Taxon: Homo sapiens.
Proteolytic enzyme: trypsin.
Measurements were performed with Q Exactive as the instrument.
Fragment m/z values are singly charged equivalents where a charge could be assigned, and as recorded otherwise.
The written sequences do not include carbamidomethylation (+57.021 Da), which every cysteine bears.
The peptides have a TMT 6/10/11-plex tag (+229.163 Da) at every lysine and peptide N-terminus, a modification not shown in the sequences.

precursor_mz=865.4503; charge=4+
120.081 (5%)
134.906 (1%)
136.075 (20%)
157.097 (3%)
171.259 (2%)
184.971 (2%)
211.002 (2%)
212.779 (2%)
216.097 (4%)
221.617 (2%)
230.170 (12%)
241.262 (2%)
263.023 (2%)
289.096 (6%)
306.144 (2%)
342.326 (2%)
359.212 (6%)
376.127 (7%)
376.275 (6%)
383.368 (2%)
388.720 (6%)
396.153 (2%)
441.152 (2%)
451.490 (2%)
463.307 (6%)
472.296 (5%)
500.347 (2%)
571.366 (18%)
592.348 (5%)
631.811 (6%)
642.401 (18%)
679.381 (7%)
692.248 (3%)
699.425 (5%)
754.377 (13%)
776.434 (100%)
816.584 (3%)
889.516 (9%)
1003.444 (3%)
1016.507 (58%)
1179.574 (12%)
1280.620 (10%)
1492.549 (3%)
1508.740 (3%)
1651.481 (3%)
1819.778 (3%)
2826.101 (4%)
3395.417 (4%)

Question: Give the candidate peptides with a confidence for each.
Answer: EIVAGSDDYTNLVGAFVCQSTIIPSESK
Chance of being right: 99%

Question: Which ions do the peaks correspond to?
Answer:
m/z 376.28: y1 +K
m/z 463.31: y2 +S
m/z 592.35: y3 +E
m/z 679.38: y4 +S
m/z 776.43: y5 +P
m/z 388.72: y5 2+
m/z 889.52: y6 +I
m/z 359.21: b1 +E
m/z 472.30: b2 +I
m/z 571.37: b3 +V
m/z 642.40: b4 +A
m/z 699.43: b5 +G
m/z 1016.51: b8 +SDD
m/z 1179.57: b9 +Y
m/z 1280.62: b10 +T
m/z 157.10: internal VG
m/z 216.10: internal TN
m/z 289.10: internal CQ
m/z 376.13: internal CQS
m/z 120.08: imm F
m/z 136.08: imm Y
m/z 230.17: cleaved tag

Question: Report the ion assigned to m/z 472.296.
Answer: The peak at m/z 472.296 is the ion b2, which here means the first 2 residues (EI), charge 1+.

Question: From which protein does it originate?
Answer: Endosome/lysosome-associated apoptosis and autophagy regulator family member 2 (ELAPOR2, A8MWY0), residues 741 to 768.

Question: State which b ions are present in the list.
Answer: b1, b2, b3, b4, b5, b8, b9 and b10.